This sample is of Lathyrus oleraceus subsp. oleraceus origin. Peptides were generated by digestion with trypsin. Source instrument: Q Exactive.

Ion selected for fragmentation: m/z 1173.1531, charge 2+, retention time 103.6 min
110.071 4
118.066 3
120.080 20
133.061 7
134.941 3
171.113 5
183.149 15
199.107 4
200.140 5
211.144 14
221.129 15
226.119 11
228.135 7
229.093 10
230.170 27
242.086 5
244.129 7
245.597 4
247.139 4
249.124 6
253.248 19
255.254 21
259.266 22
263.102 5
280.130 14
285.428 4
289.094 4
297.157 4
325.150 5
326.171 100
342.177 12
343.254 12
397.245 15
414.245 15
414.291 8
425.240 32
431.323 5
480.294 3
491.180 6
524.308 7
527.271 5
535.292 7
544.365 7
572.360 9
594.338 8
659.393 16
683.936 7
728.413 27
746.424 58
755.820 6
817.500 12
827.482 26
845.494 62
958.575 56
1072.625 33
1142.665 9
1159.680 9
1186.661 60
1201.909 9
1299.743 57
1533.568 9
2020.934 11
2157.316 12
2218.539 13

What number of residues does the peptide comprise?
Number of residues: 21.

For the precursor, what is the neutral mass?
A neutral mass of 2344.292 Da follows from (m/z − 1.00728) × 2.

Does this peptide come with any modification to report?
Yes (a TMT 6/10/11-plex tag on the N-terminus).

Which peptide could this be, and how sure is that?
(tmt)-LAGTSSVINNLPLDVVAATFN
Probability correct: 99%
Also possible: none close

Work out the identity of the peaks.
120.080 -> imm(F), 133.061 -> y1, 171.113 -> VA internal, 183.149 -> LP-CO internal, 200.140 -> IN-CO internal, 211.144 -> LP internal, 221.129 -> TF-CO internal, 226.119 -> AAT-H2O internal, 228.135 -> IN internal, 229.093 -> NN internal, 230.170 -> intact tag, 244.129 -> AAT internal, 249.124 -> TF internal, 263.102 -> y2-NH3, 280.130 -> y2, 326.171 -> PLD internal, 342.177 -> INN internal, 343.254 -> b1, 414.291 -> b2, 425.240 -> PLDV internal, 524.308 -> PLDVV internal, 544.365 -> a4, 572.360 -> b4, 659.393 -> b5, 728.413 -> b6-H2O, 746.424 -> b6, 817.500 -> a7, 827.482 -> b7-H2O, 845.494 -> b7, 958.575 -> b8, 1072.625 -> b9, 1186.661 -> b10, 1299.743 -> b11

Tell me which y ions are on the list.
y1 and y2.

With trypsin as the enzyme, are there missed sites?
None present.

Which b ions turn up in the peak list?
b1, b2, b4, b5, b6, b7, b8, b9, b10 and b11.

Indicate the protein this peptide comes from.
Legumin A2 (LEGA2, P15838, Pisum sativum), residues 470 to 490; the same sequence is also encoded elsewhere (other genes: 4).